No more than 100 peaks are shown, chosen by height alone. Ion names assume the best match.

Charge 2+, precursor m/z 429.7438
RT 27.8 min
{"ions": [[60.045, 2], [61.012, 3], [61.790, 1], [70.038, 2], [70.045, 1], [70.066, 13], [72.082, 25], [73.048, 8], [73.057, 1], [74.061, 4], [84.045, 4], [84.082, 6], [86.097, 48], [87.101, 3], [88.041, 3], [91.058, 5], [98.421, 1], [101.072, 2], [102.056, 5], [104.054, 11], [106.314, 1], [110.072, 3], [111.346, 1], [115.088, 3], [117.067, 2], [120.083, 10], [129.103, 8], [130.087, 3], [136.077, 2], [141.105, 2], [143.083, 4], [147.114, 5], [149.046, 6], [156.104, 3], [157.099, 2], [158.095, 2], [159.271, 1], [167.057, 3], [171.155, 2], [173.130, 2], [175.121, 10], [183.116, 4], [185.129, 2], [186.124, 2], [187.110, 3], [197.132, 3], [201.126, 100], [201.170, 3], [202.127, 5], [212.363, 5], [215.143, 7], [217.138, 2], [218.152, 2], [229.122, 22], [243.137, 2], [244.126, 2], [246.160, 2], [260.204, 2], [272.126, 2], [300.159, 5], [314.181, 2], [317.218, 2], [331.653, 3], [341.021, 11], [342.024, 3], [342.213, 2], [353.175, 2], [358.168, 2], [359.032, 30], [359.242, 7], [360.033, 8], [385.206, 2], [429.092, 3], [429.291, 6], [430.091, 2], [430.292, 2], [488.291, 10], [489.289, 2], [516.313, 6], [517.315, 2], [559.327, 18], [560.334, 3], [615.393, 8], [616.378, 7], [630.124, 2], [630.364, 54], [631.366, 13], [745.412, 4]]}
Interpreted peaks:
- 175.121: y1
- 246.160: y2
- 359.242: y3
- 488.291: y4
- 559.327: y5
- 630.364: y6
- 229.122: b2
- 300.159: b3
- 158.095: y1-NH3
- 342.213: y3-NH3
- 88.041: a1
- 201.126: a2
- 115.088: internal AA-CO
- 143.083: internal AA
- 215.143: internal EL-CO
- 243.137: internal EL
- 272.126: internal AAE
- 84.045: imm(E-H2O)
- 86.097: imm(L/I)
- 102.056: imm(E)
- 87.101: imm(L/I) iso1
- 202.127: a2 iso1
- 560.334: y5 iso1
- 631.366: y6 iso1
Proposed sequence: DIAAELAR
Confidence: almost certain, 99%
Chemical formula: C36H63N11O13
Precursor mass error: +14.4 ppm
Source protein: Importin-5 (IPO5, O00410)
Protein positions: 111-118
Organism: Homo sapiens

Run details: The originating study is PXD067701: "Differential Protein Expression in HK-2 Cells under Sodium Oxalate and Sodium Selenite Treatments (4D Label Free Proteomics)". Species: Homo sapiens. The sample: strain: HK-2; material: cells; treatment: sodium oxalate. Digestion protease: trypsin. Instrument: Q Exactive (fragmentation by HCD).